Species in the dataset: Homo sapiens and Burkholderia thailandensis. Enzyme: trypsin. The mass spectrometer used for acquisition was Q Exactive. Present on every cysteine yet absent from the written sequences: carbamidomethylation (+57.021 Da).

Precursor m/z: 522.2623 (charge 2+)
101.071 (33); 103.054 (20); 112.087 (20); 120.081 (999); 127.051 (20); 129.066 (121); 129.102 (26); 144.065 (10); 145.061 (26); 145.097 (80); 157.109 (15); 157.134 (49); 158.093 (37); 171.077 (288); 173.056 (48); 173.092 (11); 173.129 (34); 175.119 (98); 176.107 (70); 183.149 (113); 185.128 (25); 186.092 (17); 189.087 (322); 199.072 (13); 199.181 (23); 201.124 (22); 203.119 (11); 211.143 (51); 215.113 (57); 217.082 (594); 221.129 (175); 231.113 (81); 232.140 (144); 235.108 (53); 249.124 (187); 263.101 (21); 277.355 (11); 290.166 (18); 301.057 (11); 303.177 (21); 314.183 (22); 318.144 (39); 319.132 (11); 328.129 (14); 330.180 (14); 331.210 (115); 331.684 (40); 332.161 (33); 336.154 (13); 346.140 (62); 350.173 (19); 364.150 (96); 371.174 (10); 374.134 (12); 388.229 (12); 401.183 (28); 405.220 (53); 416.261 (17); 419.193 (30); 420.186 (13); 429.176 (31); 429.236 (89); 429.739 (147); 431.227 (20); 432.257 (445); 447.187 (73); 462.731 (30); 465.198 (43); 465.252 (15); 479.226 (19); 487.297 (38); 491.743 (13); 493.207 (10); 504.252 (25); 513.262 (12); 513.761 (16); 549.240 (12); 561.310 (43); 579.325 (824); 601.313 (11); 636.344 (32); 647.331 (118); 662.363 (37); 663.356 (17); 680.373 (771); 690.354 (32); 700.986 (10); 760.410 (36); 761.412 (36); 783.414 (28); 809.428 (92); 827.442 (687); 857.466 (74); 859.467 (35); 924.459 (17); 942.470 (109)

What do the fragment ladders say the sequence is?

Neutral mass 1042.510 Da (precursor m/z 522.2623, 2+).

Starting from water plus a proton (19.018), the y series reads from the C-terminus:
y1 175.119: +156.101 = R
y2 232.140: +57.021 = G
y3 331.210: +99.070 = V
y4 432.257: +101.047 = T
y5 579.325: +147.068 = F
y6 680.373: +101.048 = T
y7 827.442: +147.069 = F
y8 942.470: +115.028 = D
From the end of the y ladder to the whole peptide (MH+): 101.05 = T

b series from the N-terminal end, starting value H+ (1.007):
b2 217.082: +216.075 = a gap that may be D + T, or E + S (this step gives no order)
b3 364.150: +147.068 = F
b4 465.198: +101.048 = T

The matched peptide is TDFTFTVGR, calculated mass 1042.508 Da.

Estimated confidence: 0.99
Explained peaks: 112.087 = imm(R-17), 120.081 = imm(F), 157.109 = y1-18, 158.093 = y1-17, 173.129 = int(TV-28), 175.119 = y1, 189.087 = a2, 199.072 = b2-18, 201.124 = int(TV), 215.113 = y2-17, 217.082 = b2, 221.129 = int(FT-28), 231.113 = int(FT-18), 232.140 = y2, 235.108 = int(DF-28), 249.124 = int(FT), 263.101 = int(DF), 290.166 = y5^2, 314.183 = y3-17, 331.210 = y3, 331.684 = y6-18^2, 332.161 = int(TFT-18), 336.154 = a3, 346.140 = b3-18, 350.173 = int(TFT), 364.150 = b3, 405.220 = y7-18^2, 432.257 = y4, 447.187 = b4-18, 462.731 = y8-18^2, 465.198 = b4, 561.310 = y5-18, 579.325 = y5, 662.363 = y6-18, 680.373 = y6, 809.428 = y7-18, 827.442 = y7, 924.459 = y8-18, 942.470 = y8